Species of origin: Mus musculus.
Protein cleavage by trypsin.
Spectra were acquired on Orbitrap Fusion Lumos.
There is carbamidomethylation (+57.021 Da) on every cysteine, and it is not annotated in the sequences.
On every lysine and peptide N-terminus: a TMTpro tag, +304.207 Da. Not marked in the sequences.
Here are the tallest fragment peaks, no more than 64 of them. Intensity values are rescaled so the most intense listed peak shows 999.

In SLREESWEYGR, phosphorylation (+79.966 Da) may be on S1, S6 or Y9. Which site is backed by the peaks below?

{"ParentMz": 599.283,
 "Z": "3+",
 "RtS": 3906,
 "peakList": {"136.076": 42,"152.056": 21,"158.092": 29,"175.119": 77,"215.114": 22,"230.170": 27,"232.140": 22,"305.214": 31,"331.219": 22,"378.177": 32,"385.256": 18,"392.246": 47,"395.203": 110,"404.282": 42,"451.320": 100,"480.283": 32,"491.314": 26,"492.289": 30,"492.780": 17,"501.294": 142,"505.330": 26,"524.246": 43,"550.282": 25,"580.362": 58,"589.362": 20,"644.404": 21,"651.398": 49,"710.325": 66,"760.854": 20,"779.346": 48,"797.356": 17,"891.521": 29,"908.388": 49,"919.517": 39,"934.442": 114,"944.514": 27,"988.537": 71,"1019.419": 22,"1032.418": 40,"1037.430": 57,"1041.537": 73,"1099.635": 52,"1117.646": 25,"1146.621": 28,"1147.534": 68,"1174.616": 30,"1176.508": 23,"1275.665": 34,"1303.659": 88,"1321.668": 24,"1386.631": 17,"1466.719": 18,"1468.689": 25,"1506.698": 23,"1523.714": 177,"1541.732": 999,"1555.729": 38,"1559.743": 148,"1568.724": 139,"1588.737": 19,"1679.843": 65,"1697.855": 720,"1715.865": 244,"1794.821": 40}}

Answer: S6 (SLREES[+79.9663]WEYGR). S6 accounts for y3+ at 395.203, y4+ at 524.246 and y5+ at 710.325, which Y9 cannot do. Placement on S6 fits b1+ at 392.246, b2+ at 505.330 and b5+ at 919.517; placement on S1 does not.

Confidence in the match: 0.99
Explained peaks:
- immonium Y, 136.076
- y1-NH3+, 158.092
- y1+, 175.119
- y2-NH3+, 215.114
- y2+, 232.140
- intact tag, 305.214
- b3++, 331.219
- y3-NH3+, 378.177
- b1+, 392.246
- y3+, 395.203
- b2+, 505.330
- y4+, 524.246
- b3-NH3+, 644.404
- y5+, 710.325
- y6-H3PO4+, 779.346
- a5+, 891.521
- y7-H3PO4+, 908.388
- b5+, 919.517
- b6-H3PO4+, 988.537
- y8-H3PO4+, 1037.430
- b7-H3PO4+, 1174.616
- b8-H3PO4+, 1303.659
- b9-H3PO4+, 1466.719